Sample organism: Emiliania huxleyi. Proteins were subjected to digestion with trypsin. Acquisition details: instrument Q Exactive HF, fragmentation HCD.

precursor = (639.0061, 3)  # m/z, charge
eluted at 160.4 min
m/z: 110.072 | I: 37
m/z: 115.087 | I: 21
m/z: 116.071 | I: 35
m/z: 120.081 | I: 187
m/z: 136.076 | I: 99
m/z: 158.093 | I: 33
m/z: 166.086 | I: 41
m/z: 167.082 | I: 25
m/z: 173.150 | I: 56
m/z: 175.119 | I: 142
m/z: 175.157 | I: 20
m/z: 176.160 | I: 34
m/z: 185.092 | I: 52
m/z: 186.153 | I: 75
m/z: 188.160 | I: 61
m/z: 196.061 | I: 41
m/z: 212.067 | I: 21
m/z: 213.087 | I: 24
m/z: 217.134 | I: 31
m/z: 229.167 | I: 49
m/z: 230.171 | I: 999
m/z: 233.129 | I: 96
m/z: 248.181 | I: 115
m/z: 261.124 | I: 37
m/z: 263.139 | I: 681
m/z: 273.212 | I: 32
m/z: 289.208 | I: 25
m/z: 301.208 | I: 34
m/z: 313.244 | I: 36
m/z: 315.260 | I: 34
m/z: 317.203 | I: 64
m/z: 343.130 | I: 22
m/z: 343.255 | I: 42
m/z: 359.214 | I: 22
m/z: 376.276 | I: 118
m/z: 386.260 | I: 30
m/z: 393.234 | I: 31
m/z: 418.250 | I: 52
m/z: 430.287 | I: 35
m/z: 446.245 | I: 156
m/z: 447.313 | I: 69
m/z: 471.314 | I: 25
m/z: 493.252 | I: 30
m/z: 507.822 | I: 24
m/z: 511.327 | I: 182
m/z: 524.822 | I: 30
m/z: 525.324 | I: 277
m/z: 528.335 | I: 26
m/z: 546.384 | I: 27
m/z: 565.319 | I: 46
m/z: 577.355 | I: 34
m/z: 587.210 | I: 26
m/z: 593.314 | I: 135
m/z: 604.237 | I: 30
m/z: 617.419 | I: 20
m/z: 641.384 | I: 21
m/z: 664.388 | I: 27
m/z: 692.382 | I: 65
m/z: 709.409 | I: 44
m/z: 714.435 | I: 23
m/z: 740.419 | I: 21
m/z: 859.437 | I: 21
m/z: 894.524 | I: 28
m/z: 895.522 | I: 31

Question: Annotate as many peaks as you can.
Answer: 166.086 y1, 263.139 y2, 317.203 b1, 446.245 b2, 593.314 b3, 692.382 b4, 525.324 b5^2+, 289.208 a1, 418.250 a2, 565.319 a3, 664.388 a4, 604.237 internal PYNND, 120.081 imm F, 136.076 imm Y, 230.171 cleaved tag

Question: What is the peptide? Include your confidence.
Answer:
* [+229.1629]-SEFVK[+229.1629]PYNNDPF 0.99

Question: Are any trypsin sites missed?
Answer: Missed cleavages: none.